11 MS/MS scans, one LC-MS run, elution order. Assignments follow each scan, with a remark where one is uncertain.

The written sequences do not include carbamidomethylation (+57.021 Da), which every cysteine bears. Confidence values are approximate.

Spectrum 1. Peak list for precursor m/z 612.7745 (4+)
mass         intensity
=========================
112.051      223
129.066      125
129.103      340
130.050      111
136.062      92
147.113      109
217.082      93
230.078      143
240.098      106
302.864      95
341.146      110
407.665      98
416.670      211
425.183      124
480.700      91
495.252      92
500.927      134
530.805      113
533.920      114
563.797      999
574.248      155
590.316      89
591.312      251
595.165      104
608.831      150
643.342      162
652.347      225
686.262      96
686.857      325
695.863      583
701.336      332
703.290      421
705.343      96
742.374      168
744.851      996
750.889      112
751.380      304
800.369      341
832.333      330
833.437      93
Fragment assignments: none
Potential peptides: none found
Precursor neutral mass: 2447.069 Da

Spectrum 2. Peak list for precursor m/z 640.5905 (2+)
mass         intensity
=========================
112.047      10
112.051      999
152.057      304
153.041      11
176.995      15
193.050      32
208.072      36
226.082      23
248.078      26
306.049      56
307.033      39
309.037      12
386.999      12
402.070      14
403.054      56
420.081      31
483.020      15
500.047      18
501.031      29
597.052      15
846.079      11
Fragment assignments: none
Potential peptides: unassigned
Precursor neutral mass: 1279.166 Da

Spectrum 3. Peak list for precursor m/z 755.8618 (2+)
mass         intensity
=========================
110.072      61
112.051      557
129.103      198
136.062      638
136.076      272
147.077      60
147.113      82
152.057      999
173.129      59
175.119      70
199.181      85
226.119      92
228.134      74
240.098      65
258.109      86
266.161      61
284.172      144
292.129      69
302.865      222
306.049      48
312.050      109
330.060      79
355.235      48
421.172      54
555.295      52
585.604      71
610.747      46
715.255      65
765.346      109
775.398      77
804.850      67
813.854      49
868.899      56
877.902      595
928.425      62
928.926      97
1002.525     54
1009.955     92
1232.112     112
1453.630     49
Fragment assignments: none
Potential peptides: no confident match
Precursor neutral mass: 1509.709 Da

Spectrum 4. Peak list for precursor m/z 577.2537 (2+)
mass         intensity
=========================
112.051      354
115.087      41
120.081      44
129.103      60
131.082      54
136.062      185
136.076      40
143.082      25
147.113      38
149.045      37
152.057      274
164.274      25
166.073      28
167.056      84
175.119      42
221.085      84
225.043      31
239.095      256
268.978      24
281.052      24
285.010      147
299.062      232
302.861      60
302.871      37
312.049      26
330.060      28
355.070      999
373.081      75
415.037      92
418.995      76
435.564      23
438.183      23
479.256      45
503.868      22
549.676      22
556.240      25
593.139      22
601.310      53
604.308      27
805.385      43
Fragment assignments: none
Potential peptides: no confident match
Precursor neutral mass: 1152.493 Da

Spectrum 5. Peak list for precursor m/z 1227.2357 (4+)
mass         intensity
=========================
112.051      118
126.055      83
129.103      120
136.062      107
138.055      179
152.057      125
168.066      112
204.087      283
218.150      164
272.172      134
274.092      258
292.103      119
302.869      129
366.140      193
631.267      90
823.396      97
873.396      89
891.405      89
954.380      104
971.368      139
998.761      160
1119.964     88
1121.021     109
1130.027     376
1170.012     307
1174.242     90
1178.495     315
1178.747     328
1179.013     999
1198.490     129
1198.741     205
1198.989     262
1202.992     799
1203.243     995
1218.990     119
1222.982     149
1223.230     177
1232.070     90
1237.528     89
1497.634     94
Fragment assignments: none
Potential peptides: unidentified
Precursor neutral mass: 4904.914 Da

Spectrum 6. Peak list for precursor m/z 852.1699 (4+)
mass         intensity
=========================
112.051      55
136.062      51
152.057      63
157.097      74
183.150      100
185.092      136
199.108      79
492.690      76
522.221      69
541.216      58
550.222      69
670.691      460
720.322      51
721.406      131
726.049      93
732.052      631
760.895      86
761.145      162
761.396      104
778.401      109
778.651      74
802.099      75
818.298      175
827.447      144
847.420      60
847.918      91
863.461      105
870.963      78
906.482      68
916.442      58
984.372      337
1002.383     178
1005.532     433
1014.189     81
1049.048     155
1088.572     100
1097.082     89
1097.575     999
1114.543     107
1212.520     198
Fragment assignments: none
Potential peptides: no confident match
Precursor neutral mass: 3404.650 Da

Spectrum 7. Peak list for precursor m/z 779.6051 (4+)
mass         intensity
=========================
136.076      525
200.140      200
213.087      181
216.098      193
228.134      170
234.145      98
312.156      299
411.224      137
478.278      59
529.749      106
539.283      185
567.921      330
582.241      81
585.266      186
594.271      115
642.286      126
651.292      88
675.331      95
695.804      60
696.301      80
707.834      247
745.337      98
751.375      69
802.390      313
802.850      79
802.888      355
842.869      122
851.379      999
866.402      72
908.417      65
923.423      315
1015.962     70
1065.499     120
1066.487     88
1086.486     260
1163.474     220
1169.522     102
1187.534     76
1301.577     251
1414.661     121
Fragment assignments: none
Potential peptides: unidentified
Precursor neutral mass: 3114.391 Da

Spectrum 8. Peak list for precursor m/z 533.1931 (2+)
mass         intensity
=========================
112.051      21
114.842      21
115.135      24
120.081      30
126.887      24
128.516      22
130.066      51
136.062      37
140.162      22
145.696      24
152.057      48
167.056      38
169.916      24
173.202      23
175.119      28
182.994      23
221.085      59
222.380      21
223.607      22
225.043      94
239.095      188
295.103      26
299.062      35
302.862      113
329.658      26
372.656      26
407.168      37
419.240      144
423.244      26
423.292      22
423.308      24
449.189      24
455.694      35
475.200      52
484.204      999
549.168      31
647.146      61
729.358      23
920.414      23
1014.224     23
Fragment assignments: none
Potential peptides: no reliable match
Precursor neutral mass: 1064.372 Da

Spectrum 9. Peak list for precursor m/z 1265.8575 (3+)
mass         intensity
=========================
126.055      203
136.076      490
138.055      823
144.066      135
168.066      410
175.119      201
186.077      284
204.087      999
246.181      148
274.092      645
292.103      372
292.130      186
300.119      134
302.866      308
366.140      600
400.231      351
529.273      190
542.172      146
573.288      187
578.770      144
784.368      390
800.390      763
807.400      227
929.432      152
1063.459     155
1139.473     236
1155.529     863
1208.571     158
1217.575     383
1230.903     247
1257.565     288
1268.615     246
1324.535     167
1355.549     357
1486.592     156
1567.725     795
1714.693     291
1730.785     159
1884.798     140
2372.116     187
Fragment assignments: none
Potential peptides: unknown
Precursor neutral mass: 3794.551 Da

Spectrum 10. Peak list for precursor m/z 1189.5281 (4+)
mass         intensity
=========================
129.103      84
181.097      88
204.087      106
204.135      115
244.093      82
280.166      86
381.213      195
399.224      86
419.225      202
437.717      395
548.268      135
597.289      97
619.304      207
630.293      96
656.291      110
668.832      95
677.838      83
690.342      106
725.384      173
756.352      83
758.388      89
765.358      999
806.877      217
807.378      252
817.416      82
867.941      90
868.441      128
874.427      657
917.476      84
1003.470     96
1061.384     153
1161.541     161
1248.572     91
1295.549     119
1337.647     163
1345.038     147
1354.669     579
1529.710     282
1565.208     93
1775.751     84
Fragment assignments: none
Potential peptides: unidentified
Precursor neutral mass: 4754.083 Da

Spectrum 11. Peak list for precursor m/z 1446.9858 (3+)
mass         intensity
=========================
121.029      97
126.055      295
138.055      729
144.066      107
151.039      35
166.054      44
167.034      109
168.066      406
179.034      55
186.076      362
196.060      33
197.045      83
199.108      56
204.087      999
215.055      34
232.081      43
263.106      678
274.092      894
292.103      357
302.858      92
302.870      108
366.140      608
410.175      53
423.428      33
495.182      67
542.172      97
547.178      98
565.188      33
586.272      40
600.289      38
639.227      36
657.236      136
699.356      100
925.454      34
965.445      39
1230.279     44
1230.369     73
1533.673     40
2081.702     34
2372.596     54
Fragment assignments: none
Potential peptides: not identified
Precursor neutral mass: 4337.936 Da

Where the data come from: Species of origin: Homo sapiens. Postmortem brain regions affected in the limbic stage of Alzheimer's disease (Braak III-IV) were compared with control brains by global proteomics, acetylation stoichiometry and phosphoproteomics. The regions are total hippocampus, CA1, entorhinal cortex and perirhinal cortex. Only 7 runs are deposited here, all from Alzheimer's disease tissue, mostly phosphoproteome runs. Recorded for this sample: material: brain tissue, entorhinal cortex; clinical group: Alzheimer's disease (Braak stage III-IV); extract: Fe(III)-IMAC phosphopeptide enrichment. Proteins were digested with trypsin. Fragment spectra were generated by HCD and measured on Q Exactive HF.